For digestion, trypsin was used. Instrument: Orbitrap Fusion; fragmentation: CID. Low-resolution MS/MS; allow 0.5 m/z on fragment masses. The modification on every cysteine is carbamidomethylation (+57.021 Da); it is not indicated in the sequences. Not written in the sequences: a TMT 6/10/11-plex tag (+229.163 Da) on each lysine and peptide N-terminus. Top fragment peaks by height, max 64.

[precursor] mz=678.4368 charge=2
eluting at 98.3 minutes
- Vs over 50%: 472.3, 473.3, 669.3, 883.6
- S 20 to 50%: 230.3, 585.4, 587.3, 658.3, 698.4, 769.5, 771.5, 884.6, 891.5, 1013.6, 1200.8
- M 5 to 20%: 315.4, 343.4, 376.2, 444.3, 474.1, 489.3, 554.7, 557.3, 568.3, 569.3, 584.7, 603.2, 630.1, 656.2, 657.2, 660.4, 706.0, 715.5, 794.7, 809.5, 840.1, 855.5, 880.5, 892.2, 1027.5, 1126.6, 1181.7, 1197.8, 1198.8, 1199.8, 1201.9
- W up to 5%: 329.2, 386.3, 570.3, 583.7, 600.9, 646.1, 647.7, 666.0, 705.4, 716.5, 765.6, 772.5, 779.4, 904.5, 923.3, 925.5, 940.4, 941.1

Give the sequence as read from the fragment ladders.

Neutral precursor mass: 1354.859 Da, from m/z 678.4368 at charge 2+.

y ions read from the C-terminal end; the starting point is water plus a proton (19.018):
y1 376.2: +357.2 = K(+229.16)
y2 473.3: +97.1 = P
y3 587.3: +114.0 = N
y4 658.3: +71.0 = A
y5 771.5: +113.2 = L/I
y7 1013.6: +242.1 = maybe E + L/I, or N + Q; order not shown
Last y -> MH+ (whole peptide): 342.3 = L/I with the terminal +229.16

b ions: N-terminus first, starting mass one proton (1.007):
b1 343.4: +342.4 = L/I with the terminal +229.16
b2 472.3: +128.9 = E
b3 585.4: +113.1 = L/I
b4 698.4: +113.0 = L/I
b5 769.5: +71.1 = A
b6 883.6: +114.1 = N
From: last b ion; to: whole peptide (MH+ - H2O); difference: 454.3 = maybe K(+229.16) + P; order not shown

The sequence assigned to this spectrum is LEIIANPK, and its computed mass is 1354.859 Da. Note that the steps do not separate L from I.

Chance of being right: 0.99
Marked peaks: a(1) (315.4), b(1) (343.4), y(1) (376.2), y(5)++ (386.3), a(2) (444.3), b(2) (472.3), y(2) (473.3), y(2) isotope (474.1), a(3) (557.3), b(3) (585.4), y(3) (587.3), y(4) (658.3), parent-H2O++ (669.3), b(4) (698.4), b(5) (769.5), y(5) (771.5), y(5) isotope (772.5), b(6) (883.6), y(7) (1013.6)